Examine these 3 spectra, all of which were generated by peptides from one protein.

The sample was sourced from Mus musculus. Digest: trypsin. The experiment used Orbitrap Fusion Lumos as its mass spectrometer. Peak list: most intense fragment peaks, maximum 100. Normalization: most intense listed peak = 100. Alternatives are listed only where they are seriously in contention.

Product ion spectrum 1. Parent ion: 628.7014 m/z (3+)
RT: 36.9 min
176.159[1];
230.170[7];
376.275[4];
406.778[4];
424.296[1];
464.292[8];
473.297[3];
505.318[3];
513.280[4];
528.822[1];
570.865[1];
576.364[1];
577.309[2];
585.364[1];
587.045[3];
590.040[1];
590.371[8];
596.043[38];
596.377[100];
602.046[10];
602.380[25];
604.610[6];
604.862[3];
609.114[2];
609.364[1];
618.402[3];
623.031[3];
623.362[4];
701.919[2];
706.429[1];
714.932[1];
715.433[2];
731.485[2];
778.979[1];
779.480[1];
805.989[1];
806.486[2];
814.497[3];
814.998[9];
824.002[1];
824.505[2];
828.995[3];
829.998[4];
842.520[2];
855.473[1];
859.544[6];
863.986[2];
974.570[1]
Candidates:
#1 [TMT6plex]-RK[TMT6plex]S[Phospho]DQLLEK[TMT6plex] (confidence 0.99)
Peak labels: 376.275: y1, 505.318: y2, 618.402: y3, 731.485: y4, 859.544: y5, 974.570: y6, 513.280: b4²⁺, 577.309: b5²⁺, 842.520: y5-NH3, 406.778: b3-H3PO4²⁺, 464.292: b4-H3PO4²⁺, 596.043: precursor-H3PO4³⁺, 623.031: precursor-NH3³⁺, 230.170: intact tag, 623.362: precursor-NH3³⁺ 13C

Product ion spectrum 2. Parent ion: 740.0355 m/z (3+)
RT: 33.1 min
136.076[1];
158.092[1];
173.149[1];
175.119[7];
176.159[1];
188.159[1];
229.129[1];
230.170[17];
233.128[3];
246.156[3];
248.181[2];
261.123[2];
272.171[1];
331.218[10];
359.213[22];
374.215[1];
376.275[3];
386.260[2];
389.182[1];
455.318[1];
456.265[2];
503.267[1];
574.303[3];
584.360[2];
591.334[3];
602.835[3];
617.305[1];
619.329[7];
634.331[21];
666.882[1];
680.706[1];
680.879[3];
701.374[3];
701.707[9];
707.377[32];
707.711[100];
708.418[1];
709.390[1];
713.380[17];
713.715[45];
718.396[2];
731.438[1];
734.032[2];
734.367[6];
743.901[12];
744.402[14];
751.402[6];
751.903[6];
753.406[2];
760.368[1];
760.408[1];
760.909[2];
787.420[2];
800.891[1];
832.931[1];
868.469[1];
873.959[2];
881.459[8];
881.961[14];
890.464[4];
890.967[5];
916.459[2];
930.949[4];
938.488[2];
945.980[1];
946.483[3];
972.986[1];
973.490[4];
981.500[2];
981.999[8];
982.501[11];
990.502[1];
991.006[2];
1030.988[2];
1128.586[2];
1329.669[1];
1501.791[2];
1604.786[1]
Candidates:
#1 [TMT6plex]-EPYPAESK[TMT6plex]GS[Phospho]PYQAR (confidence 0.99)
Peak labels: 175.119: y1, 246.156: y2, 374.215: y3, 634.331: y5, 359.213: b1, 456.265: b2, 619.329: b3, 787.420: b5, 916.459: b6, 680.879: b8²⁺, 709.390: b9²⁺, 158.092: y1-NH3, 229.129: y2-NH3, 617.305: y5-NH3, 760.368: y7-H3PO4, 602.835: y9-H3PO4²⁺, 1501.791: y12-H3PO4, 751.402: y12-H3PO4²⁺, 832.931: y13-H3PO4²⁺, 881.459: y14-H3PO4²⁺, 743.901: b10-H3PO4²⁺, 873.959: b12-H3PO4²⁺, 331.218: a1, 591.334: a3, 707.377: precursor-H3PO4³⁺, 734.032: precursor-H2O³⁺, 734.367: precursor-NH3³⁺, 389.182: internal PYQ, 136.076: immonium Y, 230.170: intact tag, 744.402: b10-H3PO4²⁺ 13C, 751.903: y12-H3PO4²⁺ 13C, 881.961: y14-H3PO4²⁺ 13C

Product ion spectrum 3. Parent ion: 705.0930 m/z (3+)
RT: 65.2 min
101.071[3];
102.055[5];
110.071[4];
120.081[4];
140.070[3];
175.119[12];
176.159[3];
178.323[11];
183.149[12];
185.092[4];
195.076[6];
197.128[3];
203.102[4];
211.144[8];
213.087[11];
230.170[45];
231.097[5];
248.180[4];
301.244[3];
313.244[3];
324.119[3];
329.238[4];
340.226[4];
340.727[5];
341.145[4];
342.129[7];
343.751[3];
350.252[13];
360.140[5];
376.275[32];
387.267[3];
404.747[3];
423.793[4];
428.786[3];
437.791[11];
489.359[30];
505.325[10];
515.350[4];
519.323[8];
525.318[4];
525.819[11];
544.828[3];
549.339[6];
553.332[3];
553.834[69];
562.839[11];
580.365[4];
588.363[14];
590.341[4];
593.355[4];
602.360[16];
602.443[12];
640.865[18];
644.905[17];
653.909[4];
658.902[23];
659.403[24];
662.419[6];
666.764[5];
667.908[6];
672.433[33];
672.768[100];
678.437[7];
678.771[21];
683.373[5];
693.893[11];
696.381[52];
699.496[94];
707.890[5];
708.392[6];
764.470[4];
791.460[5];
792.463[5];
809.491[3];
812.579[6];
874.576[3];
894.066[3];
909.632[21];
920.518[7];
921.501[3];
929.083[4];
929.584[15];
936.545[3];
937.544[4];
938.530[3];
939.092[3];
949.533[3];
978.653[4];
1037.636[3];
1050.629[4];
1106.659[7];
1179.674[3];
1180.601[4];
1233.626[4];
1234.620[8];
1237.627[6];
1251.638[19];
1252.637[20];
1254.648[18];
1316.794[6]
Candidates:
#1 [TMT6plex]-VK[TMT6plex]STYS[Phospho]PLPLLK[TMT6plex] (confidence 0.99)
Peak labels: 376.275: y1, 489.359: y2, 602.443: y3, 699.496: y4, 350.252: y4²⁺, 812.579: y5, 909.632: y6, 329.238: b1, 343.751: b2²⁺, 387.267: b3²⁺, 874.576: b4, 437.791: b4²⁺, 1037.636: b5, 519.323: b5²⁺, 707.890: b8²⁺, 978.653: y7-H3PO4, 428.786: b4-H2O²⁺, 1106.659: b6-H3PO4, 553.834: b6-H3PO4²⁺, 602.360: b7-H3PO4²⁺, 1316.794: b8-H3PO4, 658.902: b8-H3PO4²⁺, 301.244: a1, 672.433: precursor-H3PO4³⁺, 230.170: intact tag, 659.403: b8-H3PO4²⁺ 13C, 708.392: b8²⁺ 13C

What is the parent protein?
Cardiac-enriched FHL2-interacting protein (CEFIP, D3Z1D3).

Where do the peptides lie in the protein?
EPYPAESKGSPYQAR (319-333), VKSTYSPLPLLK (513-524), RKSDQLLEK (1174-1182).

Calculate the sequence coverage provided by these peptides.
The covered part amounts to 36 of 1412 residues (3%).